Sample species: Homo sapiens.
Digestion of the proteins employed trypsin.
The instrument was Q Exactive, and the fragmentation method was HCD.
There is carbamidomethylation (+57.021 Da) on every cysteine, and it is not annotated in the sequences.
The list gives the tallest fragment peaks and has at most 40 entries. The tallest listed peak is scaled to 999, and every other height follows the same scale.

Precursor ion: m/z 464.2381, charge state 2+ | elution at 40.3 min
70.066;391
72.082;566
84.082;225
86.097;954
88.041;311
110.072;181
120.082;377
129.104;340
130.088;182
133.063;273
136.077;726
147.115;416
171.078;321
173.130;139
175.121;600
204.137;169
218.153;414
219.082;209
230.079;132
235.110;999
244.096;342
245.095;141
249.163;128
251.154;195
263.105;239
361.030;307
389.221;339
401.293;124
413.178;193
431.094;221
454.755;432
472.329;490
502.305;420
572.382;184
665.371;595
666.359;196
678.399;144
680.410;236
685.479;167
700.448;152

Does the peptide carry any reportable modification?
No reportable modification.

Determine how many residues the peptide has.
7 residues.

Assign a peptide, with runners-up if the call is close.
1) DFYIVDR - strong

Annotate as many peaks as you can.
72.082 [immonium V] | 86.097 [immonium L/I] | 88.041 [a1] | 120.082 [immonium F] | 136.077 [immonium Y] | 175.121 [y1] | 235.110 [a2] | 245.095 [b2-H2O] | 263.105 [b2] | 389.221 [y3] | 502.305 [y4] | 665.371 [y5]

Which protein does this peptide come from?
Anoctamin-6 (ANO6, Q4KMQ2), residues 193 to 199.